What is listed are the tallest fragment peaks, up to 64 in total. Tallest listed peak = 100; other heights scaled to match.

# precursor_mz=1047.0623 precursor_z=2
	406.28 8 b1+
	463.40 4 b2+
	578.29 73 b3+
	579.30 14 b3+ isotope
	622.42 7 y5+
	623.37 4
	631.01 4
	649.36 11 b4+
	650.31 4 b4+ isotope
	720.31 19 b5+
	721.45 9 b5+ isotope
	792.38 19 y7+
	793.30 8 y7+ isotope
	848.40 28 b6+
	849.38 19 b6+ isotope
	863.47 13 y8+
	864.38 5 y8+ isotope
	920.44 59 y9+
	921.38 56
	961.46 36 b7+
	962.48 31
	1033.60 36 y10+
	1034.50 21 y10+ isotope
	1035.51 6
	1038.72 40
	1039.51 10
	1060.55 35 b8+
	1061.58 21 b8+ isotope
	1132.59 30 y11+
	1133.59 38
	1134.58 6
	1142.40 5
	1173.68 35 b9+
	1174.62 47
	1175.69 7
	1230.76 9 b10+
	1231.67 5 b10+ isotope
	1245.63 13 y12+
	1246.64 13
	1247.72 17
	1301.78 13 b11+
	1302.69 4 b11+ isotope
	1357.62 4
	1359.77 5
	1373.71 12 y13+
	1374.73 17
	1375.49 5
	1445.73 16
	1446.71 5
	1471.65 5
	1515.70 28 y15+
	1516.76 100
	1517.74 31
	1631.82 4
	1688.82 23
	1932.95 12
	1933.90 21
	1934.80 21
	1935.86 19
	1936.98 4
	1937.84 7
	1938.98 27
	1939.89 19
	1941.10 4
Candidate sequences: {"[+304.2071]-TGDAAQIVIGAGINMAMR": "secure, 99%"}
Modifications: a TMTpro tag on the N-terminus; Calculated monoisotopic mass: 2092.1094 Da; Matched intensity: 48%; Backbone bonds with an ion: 12 of 17; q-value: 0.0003; Protein: Bifunctional ligase/repressor BirA (birA, P06709); Position in protein: 195-212; Species: Escherichia coli; Measured neutral mass: 2092.110 Da; Order not fixed by the main ion series: G12-I13, N14-R18

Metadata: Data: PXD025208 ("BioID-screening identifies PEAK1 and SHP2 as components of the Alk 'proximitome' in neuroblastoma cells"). Sample species: Homo sapiens. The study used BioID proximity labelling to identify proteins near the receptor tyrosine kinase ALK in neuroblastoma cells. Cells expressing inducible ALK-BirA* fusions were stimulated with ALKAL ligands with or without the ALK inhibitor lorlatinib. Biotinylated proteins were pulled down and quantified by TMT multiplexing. The sample: strain: neuroblastoma cell line expressing inducible ALK-BirA*; material: cells; extract: streptavidin pull-down of biotinylated proteins. Digestion of the proteins employed trypsin. These are CID spectra acquired on Orbitrap Fusion Lumos. Fragment tolerance: 0.5 m/z.